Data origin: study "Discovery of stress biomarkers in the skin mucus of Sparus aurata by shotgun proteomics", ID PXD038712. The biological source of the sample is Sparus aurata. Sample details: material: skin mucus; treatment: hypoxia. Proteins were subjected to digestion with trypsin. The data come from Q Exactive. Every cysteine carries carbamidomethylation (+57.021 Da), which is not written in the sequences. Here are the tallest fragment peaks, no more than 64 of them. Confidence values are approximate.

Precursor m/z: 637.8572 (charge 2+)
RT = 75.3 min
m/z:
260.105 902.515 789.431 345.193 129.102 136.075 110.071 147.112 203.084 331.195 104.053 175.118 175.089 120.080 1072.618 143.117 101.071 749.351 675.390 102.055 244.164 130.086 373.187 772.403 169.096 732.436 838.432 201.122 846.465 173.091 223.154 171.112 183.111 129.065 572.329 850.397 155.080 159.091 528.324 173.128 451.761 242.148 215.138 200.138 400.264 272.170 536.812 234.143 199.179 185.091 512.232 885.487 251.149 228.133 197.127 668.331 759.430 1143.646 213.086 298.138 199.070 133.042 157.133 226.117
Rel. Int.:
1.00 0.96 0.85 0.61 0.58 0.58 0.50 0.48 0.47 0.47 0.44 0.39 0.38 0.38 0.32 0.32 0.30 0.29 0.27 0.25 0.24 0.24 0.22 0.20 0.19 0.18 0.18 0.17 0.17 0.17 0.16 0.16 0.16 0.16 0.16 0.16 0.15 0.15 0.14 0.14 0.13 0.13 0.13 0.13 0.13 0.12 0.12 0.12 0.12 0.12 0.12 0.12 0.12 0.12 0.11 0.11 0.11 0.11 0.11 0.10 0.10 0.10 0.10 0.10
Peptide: MAGIINFQRPK (0.99)
PTMs: none; Formula: C57H95N17O14S; Calculated monoisotopic mass: 1273.6965 Da; Precursor error: +2.6 ppm; Backbone bonds with an ion: 10 of 10; Source protein: Proteasome 26S subunit, non-ATPase 12 (PSMD12, A0A671ULZ7); Residues: 422-432; Precursor neutral mass: 1273.700 Da; Stretches of unproven order: none
Labelled peaks: immonium Q at 101.071 | immonium M at 104.053 | immonium F at 120.080 | y(1)-H2O at 129.102 | y(1)-NH3 at 130.086 | int(GI-CO) at 143.117 | y(1) at 147.112 | int(GI) at 171.112 | a(2) at 175.089 | int(IN-CO) at 200.138 | b(2) at 203.084 | int(IN) at 228.133 | int(AGI) at 242.148 | y(2) at 244.164 | b(3) at 260.105 | a(4) at 345.193 | b(4) at 373.187 | y(3) at 400.264 | y(7)^2+ at 451.761 | y(4) at 528.324 | y(9)^2+ at 536.812 | y(10)^2+ at 572.329 | y(5) at 675.390 | y(6)-NH3 at 772.403 | y(6) at 789.431 | y(7)-NH3 at 885.487 | y(7) at 902.515 | y(9) at 1072.618 | y(10) at 1143.646
Another precursor seems to contribute: AGAKPDQIGIITPYEGQR/3 at m/z 638.67, with b(2) at 129.065 | y(1) at 175.118 | b(7) at 668.331 | y(6) at 749.351 | b(9) at 838.432 | y(7) at 850.397